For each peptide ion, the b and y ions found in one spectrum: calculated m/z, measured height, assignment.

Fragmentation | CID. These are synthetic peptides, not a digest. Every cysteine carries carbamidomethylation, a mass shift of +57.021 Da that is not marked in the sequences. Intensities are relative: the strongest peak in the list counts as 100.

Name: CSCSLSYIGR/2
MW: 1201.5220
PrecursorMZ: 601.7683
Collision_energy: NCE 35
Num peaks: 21
175.119 2 y1
232.140 30 y2
248.070 13 b2
298.164 4 y5++
345.224 28 y3
398.222 6 y7++
408.101 25 b3
478.237 12 y8++
495.133 11 b4
508.288 46 y4
521.753 3 y9++
595.320 100 y5
608.217 1 b5
695.249 9 b6
708.404 38 y6
795.436 57 y7
858.312 6 b7
955.467 55 y8
971.396 20 b8
1028.418 5 b9
1042.499 3 y9

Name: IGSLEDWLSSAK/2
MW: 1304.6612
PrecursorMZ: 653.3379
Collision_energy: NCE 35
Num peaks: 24
218.150 3 y2
258.145 9 b3
305.182 13 y3
346.192 1 y6++
371.229 5 b4
392.214 43 y4
403.706 1 y7++
468.227 1 y8++
500.271 8 b5
505.298 22 y5
524.769 4 y9++
568.285 18 y10++
615.298 11 b6
691.377 30 y6
801.378 9 b7
806.404 78 y7
914.462 16 b8
935.447 100 y8
1001.494 4 b9
1048.531 21 y9
1088.526 1 b10
1135.563 25 y10
1159.563 2 b11
1192.584 29 y11

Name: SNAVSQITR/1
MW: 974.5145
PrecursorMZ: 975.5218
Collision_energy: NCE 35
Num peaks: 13
273.119 6 b3
276.167 2 y2
372.188 61 b4
389.251 18 y3
459.220 19 b5
517.309 41 y4
587.278 100 b6
604.341 48 y5
700.362 72 b7
703.410 35 y6
774.447 77 y7
801.410 18 b8
888.490 17 y8

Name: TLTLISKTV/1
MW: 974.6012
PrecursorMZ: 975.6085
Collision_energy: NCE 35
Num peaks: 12
316.187 3 b3
347.229 3 y3
429.271 11 b4
434.261 12 y4
542.355 27 b5
547.345 5 y5
629.387 16 b6
660.429 5 y6
757.482 21 b7
761.477 9 y7
858.529 100 b8
874.561 1 y8

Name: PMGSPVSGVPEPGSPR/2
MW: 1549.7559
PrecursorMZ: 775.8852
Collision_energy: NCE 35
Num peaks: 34
229.101 1 b2
272.172 2 y2
286.122 2 b3
359.204 1 y3
373.154 10 b4
416.225 1 y4
448.235 1 y9++
470.207 1 b5
513.278 43 y5
541.285 2 y11++
569.275 7 b6
589.812 5 y12++
633.328 1 y13++
642.321 2 y6
656.307 5 b7
661.839 3 y14++
713.329 3 b8
727.359 1 y15++
739.373 100 y7
812.397 34 b9
838.442 6 y8
895.463 17 y9
909.450 1 b10
982.495 22 y10
1038.492 23 b11
1081.564 3 y11
1135.545 1 b12
1178.616 43 y12
1192.567 1 b13
1265.648 2 y13
1279.599 3 b14
1322.670 9 y14
1376.651 1 b15
1453.710 1 y15

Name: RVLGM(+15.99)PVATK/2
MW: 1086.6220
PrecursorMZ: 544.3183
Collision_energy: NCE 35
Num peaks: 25
248.160 49 y2
256.177 3 b2
258.163 1 y5++
287.163 7 b5++
319.198 49 y3
331.681 1 y6++
335.689 5 b6++
360.191 1 y7++
369.261 14 b3
385.223 14 b7++
418.266 3 y4
420.742 15 b8++
426.282 8 b4
466.268 5 y9++
471.266 22 b9++
515.319 53 y5
573.318 100 b5
662.354 2 y6
670.370 3 b6
719.376 8 y7
769.439 72 b7
832.460 8 y8
840.476 100 b8
931.528 10 y9
941.524 59 b9

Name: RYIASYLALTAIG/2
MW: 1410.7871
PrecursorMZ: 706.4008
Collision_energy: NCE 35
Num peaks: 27
260.160 1 y3
320.172 1 b2
361.208 2 y4
377.698 1 b6++
433.256 1 b3
434.240 1 b7++
469.758 2 b8++
474.292 1 y5
504.293 1 b4
526.300 3 b9++
545.329 1 y6
576.824 9 b10++
591.325 1 b5
612.343 36 b11++
658.413 1 y7
668.885 100 b12++
754.388 1 b6
821.477 1 y8
867.472 2 b7
908.509 1 y9
938.509 3 b8
979.546 1 y10
1051.594 6 b9
1092.630 1 y11
1152.641 3 b10
1223.678 9 b11
1255.693 1 y12

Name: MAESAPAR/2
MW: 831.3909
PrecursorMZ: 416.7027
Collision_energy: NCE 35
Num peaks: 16
175.119 26 y1
203.085 54 b2
207.627 1 y4++
246.156 4 y2
251.143 2 y5++
315.664 10 y6++
332.127 37 b3
343.209 48 y3
351.182 6 y7++
419.159 1 b4
490.197 24 b5
501.278 71 y5
587.249 1 b6
630.321 100 y6
658.286 1 b7
701.358 20 y7

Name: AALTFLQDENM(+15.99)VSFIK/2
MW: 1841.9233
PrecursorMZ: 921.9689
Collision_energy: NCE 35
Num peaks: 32
260.197 2 y2
357.213 5 b4
407.265 23 y3
492.247 1 y8++
494.297 63 y4
504.282 16 b5
549.760 1 y9++
593.366 23 y5
617.366 22 b6
670.332 3 y11++
740.401 14 y6
743.866 9 y12++
745.424 21 b7
794.390 26 y13++
850.932 17 y14++
854.444 36 y7
860.451 15 b8
886.450 1 y15++
983.487 31 y8
989.494 11 b9
1098.514 100 y9
1103.537 8 b10
1226.572 88 y10
1250.572 17 b11
1339.656 57 y11
1349.641 45 b12
1436.673 21 b13
1486.725 21 y12
1583.741 10 b14
1587.772 5 y13
1696.825 23 b15
1700.856 1 y14